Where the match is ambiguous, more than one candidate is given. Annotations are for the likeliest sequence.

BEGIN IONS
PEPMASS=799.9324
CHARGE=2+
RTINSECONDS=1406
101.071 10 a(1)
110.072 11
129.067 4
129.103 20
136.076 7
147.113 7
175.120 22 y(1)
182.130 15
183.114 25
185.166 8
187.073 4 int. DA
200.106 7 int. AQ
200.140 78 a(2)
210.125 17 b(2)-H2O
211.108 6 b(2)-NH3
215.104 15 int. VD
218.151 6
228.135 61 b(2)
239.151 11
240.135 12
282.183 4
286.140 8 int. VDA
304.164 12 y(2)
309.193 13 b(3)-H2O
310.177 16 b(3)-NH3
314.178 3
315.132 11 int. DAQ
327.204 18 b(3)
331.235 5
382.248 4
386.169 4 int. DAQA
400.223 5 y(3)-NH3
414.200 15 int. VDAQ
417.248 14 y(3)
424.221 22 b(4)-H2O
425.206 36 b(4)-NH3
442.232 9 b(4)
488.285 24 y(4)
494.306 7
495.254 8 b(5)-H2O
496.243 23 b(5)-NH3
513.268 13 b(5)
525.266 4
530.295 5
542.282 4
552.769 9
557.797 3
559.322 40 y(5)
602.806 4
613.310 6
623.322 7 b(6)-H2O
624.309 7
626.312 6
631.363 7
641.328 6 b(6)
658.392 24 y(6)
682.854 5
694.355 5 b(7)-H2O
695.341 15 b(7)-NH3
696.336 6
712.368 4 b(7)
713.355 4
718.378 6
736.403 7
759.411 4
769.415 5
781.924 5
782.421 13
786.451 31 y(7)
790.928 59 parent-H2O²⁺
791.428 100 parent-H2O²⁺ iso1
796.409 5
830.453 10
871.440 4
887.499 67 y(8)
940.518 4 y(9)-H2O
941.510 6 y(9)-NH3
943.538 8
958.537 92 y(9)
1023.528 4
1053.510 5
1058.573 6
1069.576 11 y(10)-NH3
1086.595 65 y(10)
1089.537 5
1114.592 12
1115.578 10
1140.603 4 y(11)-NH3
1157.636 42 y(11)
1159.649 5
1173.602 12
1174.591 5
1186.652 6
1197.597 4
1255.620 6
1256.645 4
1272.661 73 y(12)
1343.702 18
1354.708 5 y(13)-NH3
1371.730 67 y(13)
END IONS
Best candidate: QVVDAQATQVAALER - 0.99
Mods: none
Calculated mass: 1597.8424 Da
Share of listed intensity explained: 76%
Bonds covered: 13 of 14
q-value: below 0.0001
Organism: Nitratidesulfovibrio vulgaris
Observed mass: 1597.850 Da

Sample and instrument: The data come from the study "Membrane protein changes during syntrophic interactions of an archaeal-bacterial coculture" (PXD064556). Species in the dataset: Nitratidesulfovibrio vulgaris str. Hildenborough and Methanococcus maripaludis S2. Conditions of this sample: material: whole cells; medium: CCMA medium, anaerobic, 37 °C; time: stationary phase. Digestion was done with trypsin. The measurements used Orbitrap Exploris 480 as the mass spectrometer and HCD for fragmentation.